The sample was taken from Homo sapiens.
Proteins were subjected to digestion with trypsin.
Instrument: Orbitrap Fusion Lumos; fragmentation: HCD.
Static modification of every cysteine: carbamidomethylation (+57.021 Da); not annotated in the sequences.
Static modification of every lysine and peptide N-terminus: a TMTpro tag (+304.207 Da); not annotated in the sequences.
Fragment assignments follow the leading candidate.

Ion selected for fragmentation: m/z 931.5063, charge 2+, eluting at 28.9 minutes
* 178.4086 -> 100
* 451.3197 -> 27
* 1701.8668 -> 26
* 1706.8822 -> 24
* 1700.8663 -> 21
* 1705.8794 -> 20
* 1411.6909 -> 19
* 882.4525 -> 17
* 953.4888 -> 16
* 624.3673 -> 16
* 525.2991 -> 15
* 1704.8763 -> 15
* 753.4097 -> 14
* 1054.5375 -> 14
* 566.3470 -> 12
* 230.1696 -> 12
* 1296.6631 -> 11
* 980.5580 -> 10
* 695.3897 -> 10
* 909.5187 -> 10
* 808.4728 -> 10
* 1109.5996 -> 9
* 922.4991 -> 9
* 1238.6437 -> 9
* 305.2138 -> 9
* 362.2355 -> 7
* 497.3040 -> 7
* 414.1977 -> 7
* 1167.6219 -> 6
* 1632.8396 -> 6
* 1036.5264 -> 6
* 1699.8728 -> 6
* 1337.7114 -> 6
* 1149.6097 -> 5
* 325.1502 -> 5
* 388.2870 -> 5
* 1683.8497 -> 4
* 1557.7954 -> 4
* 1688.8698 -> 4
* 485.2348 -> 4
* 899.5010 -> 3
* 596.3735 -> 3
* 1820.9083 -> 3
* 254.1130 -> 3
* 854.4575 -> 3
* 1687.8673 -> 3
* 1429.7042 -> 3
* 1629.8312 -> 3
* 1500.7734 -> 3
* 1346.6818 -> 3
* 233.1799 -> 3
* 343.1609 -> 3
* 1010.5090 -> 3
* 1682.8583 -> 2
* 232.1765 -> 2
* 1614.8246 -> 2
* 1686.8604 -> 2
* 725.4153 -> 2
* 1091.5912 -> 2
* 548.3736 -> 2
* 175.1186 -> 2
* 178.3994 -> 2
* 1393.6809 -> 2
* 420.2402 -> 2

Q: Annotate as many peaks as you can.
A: whole tag (305.2138) | b1 (362.2355) | y1 (451.3197) | a2 (497.3040) | b2 (525.2991) | y2 (566.3470) | a3 (596.3735) | b3 (624.3673) | y3 (695.3897) | a4 (725.4153) | b4 (753.4097) | y4 (808.4728) | a5 (854.4575) | b5 (882.4525) | y5 (909.5187) | precursor-H2O²⁺ (922.4991) | b6 (953.4888) | y6 (980.5580) | b7-H2O (1036.5264) | b7 (1054.5375) | y7-H2O (1091.5912) | y7 (1109.5996) | b8-H2O (1149.6097) | b8 (1167.6219) | y8 (1238.6437) | b9 (1296.6631) | y9 (1337.7114) | b10-H2O (1393.6809) | b10 (1411.6909) | y10 (1500.7734)

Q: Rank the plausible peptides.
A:
* GYVEEATLEDK [0.99]

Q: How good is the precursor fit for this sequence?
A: The theoretical value, m/z 931.5056, yields a relative error of +0.8 ppm.

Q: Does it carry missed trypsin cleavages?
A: No missed sites.

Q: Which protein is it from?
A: Phospholipase DDHD1 (DDHD1, Q8NEL9), residues 391 to 401.